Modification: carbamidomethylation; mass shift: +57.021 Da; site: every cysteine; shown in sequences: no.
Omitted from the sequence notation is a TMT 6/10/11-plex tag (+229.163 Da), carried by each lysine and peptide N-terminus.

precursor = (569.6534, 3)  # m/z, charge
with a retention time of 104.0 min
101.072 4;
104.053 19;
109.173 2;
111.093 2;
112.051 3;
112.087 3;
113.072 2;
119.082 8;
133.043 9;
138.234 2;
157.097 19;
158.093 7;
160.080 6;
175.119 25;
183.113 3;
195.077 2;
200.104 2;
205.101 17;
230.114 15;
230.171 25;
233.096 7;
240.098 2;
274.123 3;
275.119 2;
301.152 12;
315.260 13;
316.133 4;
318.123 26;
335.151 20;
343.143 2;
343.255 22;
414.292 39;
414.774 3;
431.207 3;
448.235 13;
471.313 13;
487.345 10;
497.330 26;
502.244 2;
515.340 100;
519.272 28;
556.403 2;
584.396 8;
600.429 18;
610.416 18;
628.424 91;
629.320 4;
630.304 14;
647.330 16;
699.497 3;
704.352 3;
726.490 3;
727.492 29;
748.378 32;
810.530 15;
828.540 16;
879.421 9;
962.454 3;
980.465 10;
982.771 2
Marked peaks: y1 = 175.119, y2 = 335.151, y3 = 448.235, y4 = 519.272, y5 = 647.330, y6 = 748.378, y7 = 879.421, y8 = 980.465, b1 = 343.255, b2 = 414.292, b3 = 515.340, b4 = 628.424, b5 = 727.492, b6 = 828.540, y1-17 = 158.093, y2-17 = 318.123, y3-17 = 431.207, y4-17 = 502.244, y5-17 = 630.304, y8-18 = 962.454, b3-18 = 497.330, b4-18 = 610.416, b6-18 = 810.530, a1 = 315.260, a3 = 487.345, a4 = 600.429, a5 = 699.497, QA internal = 200.104, TM-28 internal = 205.101, TQ internal = 230.114, TM internal = 233.096, LC internal = 274.123, TQA internal = 301.152, imm Q = 101.072, imm M = 104.053, imm R-17 = 112.087, imm C(cam) = 133.043, tag ion = 230.171
ID: LATLVTMTQALCR
Posterior probability: 99%
Modified residues: only the fixed ones; Elemental formula: C70[13C]4H132N19[15N]O21S2; Explained intensity: 88%; Bonds covered: 12 of 12

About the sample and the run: Species of origin: Danio rerio. Conditions of this sample: material: testis; time: 21 days exposure. Digest: trypsin. The experiment used Q Exactive as its mass spectrometer.